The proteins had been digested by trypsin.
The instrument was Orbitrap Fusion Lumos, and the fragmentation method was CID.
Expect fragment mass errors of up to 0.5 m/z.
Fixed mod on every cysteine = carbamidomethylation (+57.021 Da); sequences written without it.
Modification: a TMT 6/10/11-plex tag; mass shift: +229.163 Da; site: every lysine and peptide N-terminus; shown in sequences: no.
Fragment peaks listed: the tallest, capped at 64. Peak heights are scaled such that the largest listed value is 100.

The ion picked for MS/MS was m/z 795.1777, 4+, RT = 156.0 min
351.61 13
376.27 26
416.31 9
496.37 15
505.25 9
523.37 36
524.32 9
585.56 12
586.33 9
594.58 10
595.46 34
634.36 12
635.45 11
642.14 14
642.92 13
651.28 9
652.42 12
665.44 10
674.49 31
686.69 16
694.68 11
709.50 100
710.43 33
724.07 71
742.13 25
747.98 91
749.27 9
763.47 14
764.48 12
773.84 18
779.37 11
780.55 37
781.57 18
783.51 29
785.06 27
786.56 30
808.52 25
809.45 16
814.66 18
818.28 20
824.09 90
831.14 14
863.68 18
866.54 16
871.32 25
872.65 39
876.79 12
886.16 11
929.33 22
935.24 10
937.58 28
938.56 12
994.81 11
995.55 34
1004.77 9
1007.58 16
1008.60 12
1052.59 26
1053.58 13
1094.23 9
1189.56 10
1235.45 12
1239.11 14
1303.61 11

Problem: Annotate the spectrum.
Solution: y1+ (376.27), b3++ (416.31), b4++ (496.37), y2+ (523.37), y2+ isotope (524.32), b6++ or y7++ (595.46), y8++ (652.42), a2+ (674.49), y3+ (709.50), y3+ isotope (710.43), b9++ (724.07), b16+++ (747.98), b10++ (780.55), y4+ (808.52), y4+ isotope (809.45), b18+++ (824.09), b11++ (831.14), y12++ (866.54), b12-H2O++ (872.65), y5+ (937.58), y5+ isotope (938.56), y6+ (1052.59), y6+ isotope (1053.58), y17++ (1094.23), y7+ or b6+ (1189.56), b18++ (1235.45), y19++ (1239.11), y8+ (1303.61)

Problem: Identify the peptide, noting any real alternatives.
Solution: KDECPTSAVITTINHDEVWFK, probability 99%

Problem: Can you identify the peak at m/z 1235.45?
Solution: m/z 1235.45 = b18++; the first 18 residues (KDECPTSAVITTINHDEV), charge 2+.